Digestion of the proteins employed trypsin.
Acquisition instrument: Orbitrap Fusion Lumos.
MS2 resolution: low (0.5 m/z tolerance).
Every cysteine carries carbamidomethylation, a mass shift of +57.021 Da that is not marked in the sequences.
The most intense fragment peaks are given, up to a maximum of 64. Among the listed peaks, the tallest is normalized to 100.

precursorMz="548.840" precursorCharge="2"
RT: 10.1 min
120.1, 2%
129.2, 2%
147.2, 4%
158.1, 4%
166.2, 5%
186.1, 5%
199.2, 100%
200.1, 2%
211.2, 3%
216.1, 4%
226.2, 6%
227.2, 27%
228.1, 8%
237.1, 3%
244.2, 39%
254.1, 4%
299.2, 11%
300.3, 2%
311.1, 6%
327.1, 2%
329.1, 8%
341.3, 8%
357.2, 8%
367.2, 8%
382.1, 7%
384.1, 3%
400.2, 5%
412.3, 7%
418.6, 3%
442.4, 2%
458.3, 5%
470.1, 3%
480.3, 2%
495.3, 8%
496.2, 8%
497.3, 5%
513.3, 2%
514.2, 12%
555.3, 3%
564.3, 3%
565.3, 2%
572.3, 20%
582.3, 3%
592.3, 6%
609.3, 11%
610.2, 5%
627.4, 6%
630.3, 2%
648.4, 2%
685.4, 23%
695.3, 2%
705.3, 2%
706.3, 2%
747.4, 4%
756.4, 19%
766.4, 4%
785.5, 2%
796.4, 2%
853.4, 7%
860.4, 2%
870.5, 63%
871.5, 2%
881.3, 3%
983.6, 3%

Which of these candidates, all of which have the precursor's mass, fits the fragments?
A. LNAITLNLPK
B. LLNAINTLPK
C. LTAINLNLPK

B
In terms of matched b and y ions, the counts are 11 for A, 13 for B and 6 for C.

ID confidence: almost certain, 99%
Peak identities: {"129.2": "y1-H2O", "147.2": "y1", "199.2": "a2", "226.2": "y2-H2O", "227.2": "b2", "244.2": "y2", "341.3": "b3", "357.2": "y3", "412.3": "b4", "458.3": "y4", "555.3": "y5-NH3", "572.3": "y5", "685.4": "y6", "756.4": "y7", "870.5": "y8", "871.5": "y8 isotope", "983.6": "y9"}